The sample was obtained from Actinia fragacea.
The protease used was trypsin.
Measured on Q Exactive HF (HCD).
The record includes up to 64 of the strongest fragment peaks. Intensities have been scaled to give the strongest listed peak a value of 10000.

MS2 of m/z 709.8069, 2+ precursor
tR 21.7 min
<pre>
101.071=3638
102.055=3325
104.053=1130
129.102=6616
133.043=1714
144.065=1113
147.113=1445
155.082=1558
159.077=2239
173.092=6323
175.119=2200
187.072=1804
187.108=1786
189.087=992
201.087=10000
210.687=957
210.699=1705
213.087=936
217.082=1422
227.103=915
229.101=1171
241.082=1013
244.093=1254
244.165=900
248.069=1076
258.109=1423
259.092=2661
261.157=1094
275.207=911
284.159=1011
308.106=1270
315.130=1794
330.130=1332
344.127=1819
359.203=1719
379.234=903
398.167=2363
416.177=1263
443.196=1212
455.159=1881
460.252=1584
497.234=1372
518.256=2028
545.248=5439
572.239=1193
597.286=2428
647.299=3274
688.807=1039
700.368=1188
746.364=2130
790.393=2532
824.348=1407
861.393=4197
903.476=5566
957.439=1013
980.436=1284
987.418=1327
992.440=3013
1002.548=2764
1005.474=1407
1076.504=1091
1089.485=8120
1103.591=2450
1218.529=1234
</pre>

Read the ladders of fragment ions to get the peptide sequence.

For the precursor at m/z 709.8069 in charge state 2+, the neutral mass is 1417.599 Da.

y fragments, read from the C-terminus, starting with one water and one proton (19.018):
y1 147.113: +128.095 = K
y2 261.157: +114.044 = N
y4 518.256: +257.099 = a gap, perhaps A + W, or C(+57.02) + P, or E + Q
y5 647.299: +129.043 = E
y6 746.364: +99.065 = V
y7 861.393: +115.029 = D
y8 992.440: +131.047 = M
y9 1089.485: +97.045 = P
y10 1218.529: +129.044 = E
Whole peptide (MH+) minus the last y ion: 200.08 = a gap, perhaps A + E

b series, read from the N-terminus, beginning at a proton (1.007):
b2 201.087: +200.080 = a gap, perhaps A + E
b3 330.130: +129.043 = E

That gives [200.080]EPMDVE[257.099]NK; these steps do not settle the rest.

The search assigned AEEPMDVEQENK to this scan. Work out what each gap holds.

AE weighs 200.080, for the gap of 200.080.
QE weighs 257.101, for the gap of 257.099.
The peptide's calculated mass is 1417.603 Da.

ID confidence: fairly high
Fragment matches: 147.113 = y1; 261.157 = y2; 518.256 = y4; 647.299 = y5; 746.364 = y6; 861.393 = y7; 992.440 = y8; 1089.485 = y9; 545.248 = y9++; 1218.529 = y10; 201.087 = b2; 330.130 = b3; 129.102 = y1-H2O; 173.092 = a2; 344.127 = internal PMD; 443.196 = internal PMDV; 572.239 = internal PMDVE; 101.071 = imm Q; 102.055 = imm E; 104.053 = imm M